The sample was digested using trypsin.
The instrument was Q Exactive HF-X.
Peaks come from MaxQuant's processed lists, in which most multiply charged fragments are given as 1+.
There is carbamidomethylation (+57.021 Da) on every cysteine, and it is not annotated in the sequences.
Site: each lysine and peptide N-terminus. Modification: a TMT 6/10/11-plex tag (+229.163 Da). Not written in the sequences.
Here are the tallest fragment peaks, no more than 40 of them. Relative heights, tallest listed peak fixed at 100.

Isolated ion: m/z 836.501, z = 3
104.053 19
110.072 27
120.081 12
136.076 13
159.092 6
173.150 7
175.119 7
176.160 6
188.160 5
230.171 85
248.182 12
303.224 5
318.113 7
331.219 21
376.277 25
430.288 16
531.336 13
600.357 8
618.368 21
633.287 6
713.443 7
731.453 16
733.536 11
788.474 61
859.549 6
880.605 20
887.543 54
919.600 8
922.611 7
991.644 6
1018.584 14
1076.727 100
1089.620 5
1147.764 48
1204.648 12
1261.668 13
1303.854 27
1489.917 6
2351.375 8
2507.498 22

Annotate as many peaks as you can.
376.28,y1
733.54,y2
880.61,y3
1076.73,y5
1147.76,y6
1303.85,y8
1489.92,y10
331.22,b1
430.29,b2
531.34,b3
618.37,b4
731.45,b5
788.47,b6
887.54,b7
1018.58,b8
1089.62,b9
1204.65,b10
1261.67,b11
600.36,b4-H2O
713.44,b5-H2O
303.22,a1
859.55,a7
2507.50,precursor
318.11,MAD internal
104.05,imm M
120.08,imm F
230.17,cleaved tag

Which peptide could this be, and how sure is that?
TVTSLGVMADGVAPVFKK
Probability correct: 0.99

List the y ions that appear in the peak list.
y1, y2, y3, y5, y6, y8 and y10.